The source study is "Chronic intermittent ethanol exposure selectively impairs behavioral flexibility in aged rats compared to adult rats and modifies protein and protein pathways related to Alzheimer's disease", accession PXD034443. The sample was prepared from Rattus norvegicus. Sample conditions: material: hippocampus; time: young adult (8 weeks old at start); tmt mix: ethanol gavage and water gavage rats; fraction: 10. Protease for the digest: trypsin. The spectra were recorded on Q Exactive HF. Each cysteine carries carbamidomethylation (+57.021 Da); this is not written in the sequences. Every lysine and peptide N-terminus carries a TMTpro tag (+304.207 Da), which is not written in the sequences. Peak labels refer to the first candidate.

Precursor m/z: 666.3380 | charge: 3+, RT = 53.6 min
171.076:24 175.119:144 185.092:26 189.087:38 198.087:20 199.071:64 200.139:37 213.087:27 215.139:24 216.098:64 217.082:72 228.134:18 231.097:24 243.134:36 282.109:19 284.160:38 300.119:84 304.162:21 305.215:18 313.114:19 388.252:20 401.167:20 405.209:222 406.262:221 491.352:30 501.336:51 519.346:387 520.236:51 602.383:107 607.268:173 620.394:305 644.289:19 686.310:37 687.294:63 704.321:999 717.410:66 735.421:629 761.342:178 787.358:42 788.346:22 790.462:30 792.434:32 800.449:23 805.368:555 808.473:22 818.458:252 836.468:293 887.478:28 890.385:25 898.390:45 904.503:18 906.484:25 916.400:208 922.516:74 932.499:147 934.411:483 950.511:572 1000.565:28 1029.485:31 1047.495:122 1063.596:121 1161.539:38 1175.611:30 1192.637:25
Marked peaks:
| m/z | ion |
|---|---|
| 175.119 | y1 +R |
| 304.162 | y2 +E |
| 405.209 | y3 +T |
| 520.236 | y4 +D |
| 607.268 | y5 +S |
| 704.321 | y6 +P |
| 805.368 | y7 +T |
| 934.411 | y8 +E |
| 1047.495 | y9 +L |
| 1161.539 | y10 +N |
| 406.262 | b1 +T |
| 519.346 | b2 +I |
| 620.394 | b3 +T |
| 735.421 | b4 +D |
| 836.468 | b5 +T |
| 950.511 | b6 +N |
| 1063.596 | b7 +L |
| 1192.637 | b8 +E |
| 686.310 | y6-H2O |
| 687.294 | y6-NH3 |
| 787.358 | y7-H2O |
| 788.346 | y7-NH3 |
| 916.400 | y8-H2O |
| 1029.485 | y9-H2O |
| 501.336 | b2-H2O |
| 602.383 | b3-H2O |
| 717.410 | b4-H2O |
| 818.458 | b5-H2O |
| 932.499 | b6-H2O |
| 1175.611 | b8-NH3 |
| 491.352 | a2 |
| 808.473 | a5 |
| 922.516 | a6 |
| 185.092 | PS internal |
| 189.087 | TD-CO internal |
| 198.087 | TN-H2O internal |
| 199.071 | TD-H2O internal |
| 200.139 | NL-CO internal |
| 213.087 | ET-H2O internal |
| 215.139 | IT internal |
| 216.098 | TN internal |
| 217.082 | TD internal |
| 228.134 | NL internal |
| 231.097 | ET internal |
| 243.134 | LE internal |
| 282.109 | PSD-H2O internal |
| 300.119 | PSD internal |
| 401.167 | TPSD internal |
| 305.215 | whole tag |
Matches:
- TITDTNLETPSDTER (very high, 99%)
Mods: only the fixed ones | Molecular formula: C76[13C]7H138N20[15N]2O34 | Bonds covered: 14 of 14 | Residues whose order the peaks leave open: none